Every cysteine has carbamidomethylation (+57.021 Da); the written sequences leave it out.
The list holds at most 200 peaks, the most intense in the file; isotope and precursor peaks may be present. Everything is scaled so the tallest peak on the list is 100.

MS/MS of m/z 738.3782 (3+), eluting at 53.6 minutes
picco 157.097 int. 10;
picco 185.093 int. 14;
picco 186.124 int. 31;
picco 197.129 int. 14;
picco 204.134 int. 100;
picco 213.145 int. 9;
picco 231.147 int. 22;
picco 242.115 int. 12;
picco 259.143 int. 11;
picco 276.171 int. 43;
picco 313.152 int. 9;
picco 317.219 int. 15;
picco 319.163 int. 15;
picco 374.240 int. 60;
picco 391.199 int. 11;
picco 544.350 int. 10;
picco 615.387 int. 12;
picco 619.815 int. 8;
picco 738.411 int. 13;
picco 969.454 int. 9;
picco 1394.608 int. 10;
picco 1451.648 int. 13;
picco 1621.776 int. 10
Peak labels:
- y2-H2O, 186.124
- y2, 204.134
- b2-NH3, 259.143
- b2, 276.171
- y3, 317.219
- y4, 374.240
- b3, 391.199
- y6, 544.350
- y7, 615.387
Candidate peptides: {"FKDDVTEVRTDYEAGIGLGK": "90%"}
Mods: none
Theoretical neutral mass: 2212.1012 Da
Share of listed intensity explained: 63%
Cleavages seen: 7 of 19
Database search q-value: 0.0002
Source protein: Translation initiation factor IF-2 (infB, A0AAJ5SH03)
Order not fixed by the main ion series: F1-K2, D4-E13, G15-I16, G19-K20

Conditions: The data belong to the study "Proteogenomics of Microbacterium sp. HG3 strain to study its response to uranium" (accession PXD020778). Sample organism: Microbacterium sp. Protease used: trypsin. Measured on Q Exactive HF.